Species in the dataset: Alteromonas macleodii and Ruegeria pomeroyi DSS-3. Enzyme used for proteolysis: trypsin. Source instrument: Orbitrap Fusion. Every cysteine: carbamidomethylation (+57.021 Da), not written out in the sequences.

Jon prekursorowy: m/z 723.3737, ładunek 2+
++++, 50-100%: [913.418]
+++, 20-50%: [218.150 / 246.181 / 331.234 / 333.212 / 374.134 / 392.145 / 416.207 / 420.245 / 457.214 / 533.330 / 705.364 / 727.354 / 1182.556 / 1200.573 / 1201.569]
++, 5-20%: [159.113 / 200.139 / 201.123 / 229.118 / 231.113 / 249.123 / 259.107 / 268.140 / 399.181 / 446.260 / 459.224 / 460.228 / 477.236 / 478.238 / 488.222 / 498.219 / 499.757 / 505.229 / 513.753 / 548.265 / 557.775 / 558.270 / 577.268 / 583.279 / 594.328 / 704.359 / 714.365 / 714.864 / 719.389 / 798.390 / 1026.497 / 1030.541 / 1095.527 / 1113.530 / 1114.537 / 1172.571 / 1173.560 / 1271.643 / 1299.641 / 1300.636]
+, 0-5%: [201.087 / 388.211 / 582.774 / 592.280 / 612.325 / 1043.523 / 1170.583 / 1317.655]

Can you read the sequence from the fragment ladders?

The neutral mass of the precursor (m/z 723.3737, 2+) is 1444.733 Da.

y series (read from the C-terminus; start 19.018, water plus a proton):
y2 246.181: +227.163 = a gap that fits K + V (order open)
y3 333.212: +87.031 = S
y4 420.245: +87.033 = S
y5 533.330: +113.085 = L/I
y7 719.389: +186.059 = a gap that fits A + D, or E + G (order open)
y? 1030.541: +311.152 = a gap (residues unknown)
Final y -> MH+: 415.20 = a gap (residues unknown)

b ladder (N-terminus first), start = proton (1.007):
b? 416.207: +415.200 = a gap (residues unknown)
b? 612.325: +196.118 = a gap that fits P + V (order open)
b? 727.354: +115.029 = D
b? 798.390: +71.036 = A
b? 913.418: +115.028 = D
b? 1026.497: +113.079 = L/I
b? 1113.530: +87.033 = S
b? 1200.573: +87.043 = S
b? 1299.641: +99.068 = V
The last b ion falls 128.09 short of MH+ minus water, which corresponds to K

Combined: (415.200 Da)(196.118 Da)DADLSSVK. These steps give only the mass of each gap. Read L as L or I.

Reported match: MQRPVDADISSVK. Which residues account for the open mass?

The gap of 415.200 is MQR, calculated 415.200.
The gap of 196.118 is PV, calculated 196.121.
Its calculated mass is 1444.734 Da, and the precursor gives 1444.733.

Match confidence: 99%
Peak annotations:
ion	m/z
b8	913.418
b6	727.354
y5	533.330
y2	246.181
y4	420.245
b8++	457.214
b11 13C	1201.569
b11-H2O	1182.556
b11	1200.573
b3	416.207
y3	333.212
a12	1271.643
y10	1030.541
b12 13C	1300.636
b9	1026.497
b12	1299.641
y7	719.389
b9++	513.753
precursor-NH3++	714.864
b10-H2O++	548.265
a11	1172.571
b10-H2O	1095.527
DI internal	229.118
IS internal	201.123
b10	1113.530
precursor-H2O++	714.365
b7	798.390
b3-NH3	399.181
PVDAD internal	498.219
b5	612.325
a3	388.211
b11-NH3++	592.280